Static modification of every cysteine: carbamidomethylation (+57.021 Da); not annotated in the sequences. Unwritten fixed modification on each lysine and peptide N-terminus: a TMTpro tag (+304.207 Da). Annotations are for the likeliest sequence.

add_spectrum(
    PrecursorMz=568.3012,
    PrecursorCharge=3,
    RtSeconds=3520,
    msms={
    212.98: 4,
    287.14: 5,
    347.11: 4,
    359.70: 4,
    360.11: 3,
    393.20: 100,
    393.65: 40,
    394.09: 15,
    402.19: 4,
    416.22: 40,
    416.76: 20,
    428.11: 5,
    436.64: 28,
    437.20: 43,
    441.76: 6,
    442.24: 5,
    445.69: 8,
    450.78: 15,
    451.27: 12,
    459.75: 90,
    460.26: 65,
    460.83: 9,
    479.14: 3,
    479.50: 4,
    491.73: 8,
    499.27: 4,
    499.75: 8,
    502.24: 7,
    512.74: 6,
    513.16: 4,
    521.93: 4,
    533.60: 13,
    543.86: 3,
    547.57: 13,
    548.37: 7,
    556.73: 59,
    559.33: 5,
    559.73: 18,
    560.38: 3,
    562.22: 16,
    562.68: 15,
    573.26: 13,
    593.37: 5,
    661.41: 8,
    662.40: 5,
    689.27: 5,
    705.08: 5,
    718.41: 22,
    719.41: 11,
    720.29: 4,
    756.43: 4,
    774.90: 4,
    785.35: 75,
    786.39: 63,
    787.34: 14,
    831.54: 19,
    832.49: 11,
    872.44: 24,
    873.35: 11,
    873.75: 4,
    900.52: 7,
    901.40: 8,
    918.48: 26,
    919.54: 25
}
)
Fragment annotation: 347.11 -> y3; 573.26 -> y5; 287.14 -> y5++; 785.35 -> y7; 393.20 -> y7++; 872.44 -> y8; 437.20 -> y8++; 521.93 -> y10++; 661.41 -> b3; 718.41 -> b4; 831.54 -> b5; 416.22 -> b5++; 918.48 -> b6; 459.75 -> b6++; 900.52 -> b6-H2O; 450.78 -> b6-H2O++; 499.27 -> b7-H2O++; 556.73 -> b8-H2O++; 562.68 -> parent-H2O+++; 719.41 -> b4 iso1; 832.49 -> b5 iso1; 873.35 -> y8 iso1
Peptide call: QLDGLSPDPEATR 0.99
PTMs: only the fixed ones
Elemental formula: C66[13C]7H120N18[15N]2O26
Monoisotopic mass: 1701.8858 Da
Precursor mass error: -2.4 ppm
Share of listed intensity explained: 55%
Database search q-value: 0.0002
From protein: 3-oxoacyl-[acyl-carrier protein] reductase (KY5_1748, A0A291Q5I7)
Location: 191-203
Species: Streptomyces formicae
Precursor neutral mass: 1701.882 Da
Order not fixed by the main ion series: Q1-D3, P7-D8, P9-E10, A11-R13

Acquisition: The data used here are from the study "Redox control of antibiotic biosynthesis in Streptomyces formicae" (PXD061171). The specimen is from Streptomyces formicae. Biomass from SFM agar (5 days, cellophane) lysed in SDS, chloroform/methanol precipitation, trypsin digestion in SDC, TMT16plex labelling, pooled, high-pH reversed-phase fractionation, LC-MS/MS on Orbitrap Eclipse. Sample details: material: whole-cell biomass; medium: SFM agar; time: 5 days growth. Proteins were proteolysed with trypsin. Note that the data were acquired on Orbitrap Eclipse with CID fragmentation. The fragment scans are low resolution (about ±0.5 m/z).